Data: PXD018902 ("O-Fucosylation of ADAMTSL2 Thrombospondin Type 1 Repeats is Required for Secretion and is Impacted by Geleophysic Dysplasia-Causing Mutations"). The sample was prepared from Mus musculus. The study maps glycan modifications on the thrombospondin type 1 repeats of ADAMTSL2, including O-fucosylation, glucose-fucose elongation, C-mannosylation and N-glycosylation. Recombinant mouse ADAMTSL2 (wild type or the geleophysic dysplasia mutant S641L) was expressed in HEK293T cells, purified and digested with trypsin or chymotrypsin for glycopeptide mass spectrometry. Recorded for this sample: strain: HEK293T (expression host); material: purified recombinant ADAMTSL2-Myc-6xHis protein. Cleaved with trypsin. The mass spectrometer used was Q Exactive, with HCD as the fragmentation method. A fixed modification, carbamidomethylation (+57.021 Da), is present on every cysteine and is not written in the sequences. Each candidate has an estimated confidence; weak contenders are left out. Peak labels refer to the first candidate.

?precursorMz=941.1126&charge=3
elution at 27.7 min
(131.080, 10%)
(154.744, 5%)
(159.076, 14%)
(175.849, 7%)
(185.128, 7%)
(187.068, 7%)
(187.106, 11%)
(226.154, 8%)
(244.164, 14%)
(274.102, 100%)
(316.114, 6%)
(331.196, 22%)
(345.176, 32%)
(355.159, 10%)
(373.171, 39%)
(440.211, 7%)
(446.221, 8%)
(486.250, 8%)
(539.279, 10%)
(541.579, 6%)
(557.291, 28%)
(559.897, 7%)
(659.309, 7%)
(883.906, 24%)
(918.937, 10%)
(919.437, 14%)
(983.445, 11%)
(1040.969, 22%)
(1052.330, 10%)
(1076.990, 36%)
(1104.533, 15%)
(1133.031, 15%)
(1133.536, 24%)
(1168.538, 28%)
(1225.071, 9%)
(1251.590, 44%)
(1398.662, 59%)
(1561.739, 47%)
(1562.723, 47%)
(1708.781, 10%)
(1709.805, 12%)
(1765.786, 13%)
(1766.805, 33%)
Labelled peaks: 274.10 (b3), 1398.66 (y12), 1561.74 (y13), 1251.59 (y11), 373.17 (b4), 345.18 (a4), 557.29 (b6), 1168.54 (y21^2), 1133.54 (y20^2 isotope), 1040.97 (y18^2), 331.20 (y3), 1104.53 (y10), 1133.03 (y20^2), 159.08 (b2), 919.44 (y16^2 isotope), 244.16 (y2), 983.45 (y17^2), 1708.78 (y14), 131.08 (a2), 918.94 (y16^2), 539.28 (b6-H2O), 355.16 (b4-H2O), 1225.07 (y22^2), 226.15 (y2-H2O), 446.22 (y4), 486.25 (b5), 185.13 (int. LA), 187.07 (int. AD), 316.11 (int. ADE)
Proposed sequence: SADVLALADEAGFYFFN(-17.03)GNYKVDSPK - 0.35; SADVLALADEAGFYFFNGN(-17.03)YKVDSPK - 0.35